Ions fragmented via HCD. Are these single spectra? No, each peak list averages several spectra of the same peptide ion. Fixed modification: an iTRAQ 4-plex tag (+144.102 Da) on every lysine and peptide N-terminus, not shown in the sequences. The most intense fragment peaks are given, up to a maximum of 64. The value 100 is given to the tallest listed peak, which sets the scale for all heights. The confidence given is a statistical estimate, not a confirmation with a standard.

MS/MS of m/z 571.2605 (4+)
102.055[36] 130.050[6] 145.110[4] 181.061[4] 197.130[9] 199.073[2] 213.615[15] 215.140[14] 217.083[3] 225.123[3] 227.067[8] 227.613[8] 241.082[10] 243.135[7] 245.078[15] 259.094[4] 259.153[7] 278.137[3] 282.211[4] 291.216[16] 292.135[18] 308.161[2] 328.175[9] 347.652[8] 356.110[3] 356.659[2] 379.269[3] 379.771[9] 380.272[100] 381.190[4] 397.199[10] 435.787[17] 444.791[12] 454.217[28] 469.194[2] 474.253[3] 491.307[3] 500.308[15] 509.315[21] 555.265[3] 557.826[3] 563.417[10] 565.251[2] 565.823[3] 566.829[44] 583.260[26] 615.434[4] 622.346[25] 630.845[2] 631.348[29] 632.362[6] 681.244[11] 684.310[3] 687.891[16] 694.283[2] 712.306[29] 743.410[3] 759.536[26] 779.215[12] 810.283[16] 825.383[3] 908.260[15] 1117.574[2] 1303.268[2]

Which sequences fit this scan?
GGS[Phospho]S[Phospho]GEELEDEEPVKK (99%)

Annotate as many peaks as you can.
m/z 380.272: y4^2
m/z 566.829: y7^2
m/z 102.055: Imm-E
m/z 631.348: y8^2
m/z 759.536: y4
m/z 622.346: y8-H2O^2
m/z 509.315: y6^2
m/z 435.787: y5-H2O^2
m/z 291.216: y1
m/z 810.283: b7-H3PO4
m/z 687.891: y9^2
m/z 245.078: internal-ED
m/z 500.308: y6-H2O^2
m/z 908.260: b7
m/z 215.140: internal-EL-CO
m/z 779.215: b6
m/z 444.791: y5^2
m/z 681.244: b6-H3PO4
m/z 563.417: y2
m/z 241.082: internal-EE-H2O
m/z 328.175: b3-H3PO4
m/z 197.130: internal-PV
m/z 227.067: internal-ED-H2O
m/z 243.135: internal-EL
m/z 259.153: b2
m/z 282.211: y2^2
m/z 145.110: cleaved tag
m/z 259.094: internal-EE
m/z 225.123: internal-EL-H2O
m/z 743.410: y10-H2O^2
m/z 217.083: internal-ED-CO
m/z 557.826: y7-H2O^2

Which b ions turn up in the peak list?
b2, b6 and b7.

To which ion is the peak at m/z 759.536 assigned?
m/z 759.536 corresponds to y4, i.e. the last 4 residues (PVKK), charge 1+.